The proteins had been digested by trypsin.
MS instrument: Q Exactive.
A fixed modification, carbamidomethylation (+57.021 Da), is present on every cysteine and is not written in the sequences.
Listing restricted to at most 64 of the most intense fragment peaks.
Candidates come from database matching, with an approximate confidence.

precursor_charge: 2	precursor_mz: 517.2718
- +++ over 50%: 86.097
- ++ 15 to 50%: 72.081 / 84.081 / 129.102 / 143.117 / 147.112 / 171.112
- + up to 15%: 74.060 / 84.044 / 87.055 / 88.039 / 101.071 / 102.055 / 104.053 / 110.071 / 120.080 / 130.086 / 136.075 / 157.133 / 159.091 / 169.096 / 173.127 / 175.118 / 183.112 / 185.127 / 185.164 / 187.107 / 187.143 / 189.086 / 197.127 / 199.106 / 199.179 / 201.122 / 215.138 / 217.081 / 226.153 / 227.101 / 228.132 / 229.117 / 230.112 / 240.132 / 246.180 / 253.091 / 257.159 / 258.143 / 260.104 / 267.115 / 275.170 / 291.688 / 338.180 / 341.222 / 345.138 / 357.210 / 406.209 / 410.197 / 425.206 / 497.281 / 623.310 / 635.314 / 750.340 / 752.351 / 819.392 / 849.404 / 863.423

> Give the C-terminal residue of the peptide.
Lysine, i.e. K.

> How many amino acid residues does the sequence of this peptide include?
The peptide has 9 residues.

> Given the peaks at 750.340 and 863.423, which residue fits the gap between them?
They sit 113.083 apart, and that matches leucine or isoleucine (L/I) (residue mass 113.084).

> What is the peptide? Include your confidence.
GLLDTQMQK, probability 99%

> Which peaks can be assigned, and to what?
147.112 y1+ | 275.170 y2+ | 406.209 y3+ | 635.314 y5+ | 750.340 y6+ | 863.423 y7+ | 171.112 b2+ | 129.102 y1-H2O+ | 130.086 y1-NH3+ | 257.159 y2-H2O+ | 258.143 y2-NH3+ | 143.117 a2+ | 189.086 internal-DT-CO | 201.122 internal-LD-CO | 217.081 internal-DT | 229.117 internal-LD | 230.112 internal-TQ | 260.104 internal-QM | 345.138 internal-DTQ | 74.060 immonium T | 84.044 immonium Q-NH3 | 84.081 immonium K-NH3 | 86.097 immonium L/I | 88.039 immonium D | 101.071 immonium Q | 104.053 immonium M

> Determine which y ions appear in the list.
y1, y2, y3, y5, y6 and y7.

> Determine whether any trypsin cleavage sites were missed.
No, none.

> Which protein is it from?
Spliceosome associated factor 1, recruiter of U4/U6.U5 tri-snRNP (sart1, A0A671YAQ5), residues 632 to 640.